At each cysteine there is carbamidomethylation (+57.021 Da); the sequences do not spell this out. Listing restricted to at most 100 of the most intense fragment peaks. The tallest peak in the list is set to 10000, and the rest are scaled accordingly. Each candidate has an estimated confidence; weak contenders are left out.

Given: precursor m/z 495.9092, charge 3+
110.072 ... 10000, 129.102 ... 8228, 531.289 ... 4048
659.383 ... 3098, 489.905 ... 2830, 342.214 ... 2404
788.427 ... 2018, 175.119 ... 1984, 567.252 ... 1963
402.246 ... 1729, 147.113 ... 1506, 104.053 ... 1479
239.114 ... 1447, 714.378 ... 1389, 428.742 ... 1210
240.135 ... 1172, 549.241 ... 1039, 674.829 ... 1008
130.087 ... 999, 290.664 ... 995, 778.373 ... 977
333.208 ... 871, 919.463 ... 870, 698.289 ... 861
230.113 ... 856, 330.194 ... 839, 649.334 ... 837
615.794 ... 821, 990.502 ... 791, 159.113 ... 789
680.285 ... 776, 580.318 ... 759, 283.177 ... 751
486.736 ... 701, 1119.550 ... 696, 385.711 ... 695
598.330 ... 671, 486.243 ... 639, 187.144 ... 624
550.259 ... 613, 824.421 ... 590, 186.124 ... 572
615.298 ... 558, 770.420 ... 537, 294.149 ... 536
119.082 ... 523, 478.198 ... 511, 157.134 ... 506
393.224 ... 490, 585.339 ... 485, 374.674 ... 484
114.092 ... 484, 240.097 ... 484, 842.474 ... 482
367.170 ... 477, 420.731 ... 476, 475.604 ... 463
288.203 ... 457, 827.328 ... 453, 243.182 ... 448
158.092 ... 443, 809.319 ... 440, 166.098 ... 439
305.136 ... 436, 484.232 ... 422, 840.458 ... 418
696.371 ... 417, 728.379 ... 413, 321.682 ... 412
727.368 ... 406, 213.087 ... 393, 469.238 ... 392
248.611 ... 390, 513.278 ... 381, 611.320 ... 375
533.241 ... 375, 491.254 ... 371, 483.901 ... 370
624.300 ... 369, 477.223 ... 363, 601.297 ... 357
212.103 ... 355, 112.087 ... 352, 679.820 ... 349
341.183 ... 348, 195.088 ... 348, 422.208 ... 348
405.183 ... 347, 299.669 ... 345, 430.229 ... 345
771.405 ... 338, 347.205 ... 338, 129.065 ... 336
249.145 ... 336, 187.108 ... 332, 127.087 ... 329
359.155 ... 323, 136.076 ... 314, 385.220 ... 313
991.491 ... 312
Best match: HTQEAMEKENLR [99%]
Elemental formula: C60H100N20O22S
Precursor mass error: +1.1 ppm
Source protein: Proto-oncogene vav (VAV1, P15498)
Organism: Homo sapiens
Measured neutral mass: 1484.706 Da
Order not fixed by the main ion series: none
Peak assignments: 104.053: imm(M); 110.072: imm(H); 112.087: imm(R-NH3); 158.092: y1-NH3; 175.119: y1; 212.103: int(TQ-H2O); 230.113: int(TQ); 239.114: b2; 240.097: b4-NH3^2; 248.611: b4^2; 288.203: y2; 321.682: y5-NH3^2; 330.194: y5^2; 359.155: int(TQE); 367.170: b3; 385.220: y3-NH3; 385.711: y6-H2O^2; 402.246: y3; 489.905: prec-H2O^3; 513.278: y4-H2O; 531.289: y4; 549.241: b5-H2O; 567.252: b5; 615.298: y10-H2O^2; 615.794: y10-NH3^2; 624.300: y10^2; 659.383: y5; 674.829: y11^2; 680.285: b6-H2O; 698.289: b6; 770.420: y6-H2O; 771.405: y6-NH3; 788.427: y6; 809.319: b7-H2O; 827.328: b7; 919.463: y7; 990.502: y8; 1119.550: y9

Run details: organism=Homo sapiens. The sample: material: peripheral blood mononuclear cell nuclear extract; treatment: none (nuclear proteome); extract: nuclear extract, FASP digest; method: label-free, SAX fractionation; fraction: SAX pH 11. The peptides come from proteins digested with trypsin. The experiment used HCD for fragmentation.